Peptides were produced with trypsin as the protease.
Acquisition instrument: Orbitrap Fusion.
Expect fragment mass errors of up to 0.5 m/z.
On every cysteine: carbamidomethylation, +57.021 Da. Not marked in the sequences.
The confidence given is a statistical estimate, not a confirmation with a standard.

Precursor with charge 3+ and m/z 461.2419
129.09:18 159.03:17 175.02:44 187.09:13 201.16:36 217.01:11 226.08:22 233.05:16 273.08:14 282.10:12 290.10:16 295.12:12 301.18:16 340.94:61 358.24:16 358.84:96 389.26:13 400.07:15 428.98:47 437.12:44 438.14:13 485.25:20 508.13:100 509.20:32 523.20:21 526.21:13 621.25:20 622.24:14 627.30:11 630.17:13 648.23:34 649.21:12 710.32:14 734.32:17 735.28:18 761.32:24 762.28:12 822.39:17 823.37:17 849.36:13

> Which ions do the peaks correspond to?
175.02 → y1
273.08 → y2-NH3
290.10 → y2
437.12 → y3
438.14 → y3 M+1
508.13 → y4
509.20 → y4 M+1
621.25 → y5
630.17 → b6-H2O
648.23 → b6
649.21 → b6 M+1
734.32 → y6
761.32 → b7
762.28 → b7 M+1
849.36 → y7

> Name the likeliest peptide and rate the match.
SGPYKDILAFDR
Confidence in the match: 0.99
Close rivals: none

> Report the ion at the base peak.
Assignment for m/z 508.13: y4, i.e. the last 4 residues (AFDR), charge 1+.

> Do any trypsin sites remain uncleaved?
Missed sites: 1, after K5.

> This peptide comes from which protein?
Signal peptide peptidase A. Serine peptidase. MEROPS family S49 (Tery_2494, Q111X3), residues 133 to 144.